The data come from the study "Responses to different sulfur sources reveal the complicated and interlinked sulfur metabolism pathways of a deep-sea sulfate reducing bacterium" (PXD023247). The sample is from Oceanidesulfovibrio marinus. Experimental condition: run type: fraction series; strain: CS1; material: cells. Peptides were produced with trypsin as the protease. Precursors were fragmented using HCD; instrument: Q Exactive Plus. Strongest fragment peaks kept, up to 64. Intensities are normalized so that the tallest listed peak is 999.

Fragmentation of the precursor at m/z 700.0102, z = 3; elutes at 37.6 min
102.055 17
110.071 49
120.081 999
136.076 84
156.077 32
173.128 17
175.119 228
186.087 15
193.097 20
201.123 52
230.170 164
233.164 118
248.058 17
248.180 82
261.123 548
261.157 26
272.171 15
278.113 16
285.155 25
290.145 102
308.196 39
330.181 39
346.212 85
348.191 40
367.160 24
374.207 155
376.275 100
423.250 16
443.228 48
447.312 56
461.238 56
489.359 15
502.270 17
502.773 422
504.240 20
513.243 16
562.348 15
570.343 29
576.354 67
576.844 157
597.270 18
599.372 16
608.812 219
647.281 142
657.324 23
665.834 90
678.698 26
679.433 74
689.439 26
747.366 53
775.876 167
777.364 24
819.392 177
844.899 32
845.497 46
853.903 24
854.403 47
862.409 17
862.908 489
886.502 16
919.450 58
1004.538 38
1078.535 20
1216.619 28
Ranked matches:
1. [Acetyl]-AFISSGYNPDK[TMT6plex]PMEDR, 99%
Modifications: acetylation on the N-terminus and a TMT 6/10/11-plex tag on K11; Elemental formula: C89[13C]4H141N22[15N]O30S; Theoretical neutral mass: 2097.0040 Da; Precursor error: +2.3 ppm; Explained intensity: 79%; Bonds covered: 11 of 15; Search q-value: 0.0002; Precursor neutral mass: 2097.009 Da; Residues whose order the peaks leave open: A1-F2, P9-D10, P12-E14
What each peak is: 175.119 y1 | 290.145 y2 | 647.281 y5 | 1004.538 y6 | 502.773 y6²⁺ | 1216.619 y8 | 608.812 y8²⁺ | 665.834 y9²⁺ | 747.366 y10²⁺ | 775.876 y11²⁺ | 819.392 y12²⁺ | 862.908 y13²⁺ | 919.450 y14²⁺ | 261.123 b2 | 374.207 b3 | 461.238 b4 | 657.324 y9-NH3²⁺ | 853.903 y13-H2O²⁺ | 854.403 y13-NH3²⁺ | 443.228 b4-H2O | 346.212 a3 | 173.128 int. IS-CO | 201.123 int. IS | 278.113 int. YN | 330.181 int. FIS-H2O | 348.191 int. FIS | 570.343 int. PDK[TMT6plex] | 102.055 imm(E) | 120.081 imm(F) | 136.076 imm(Y) | 230.170 intact tag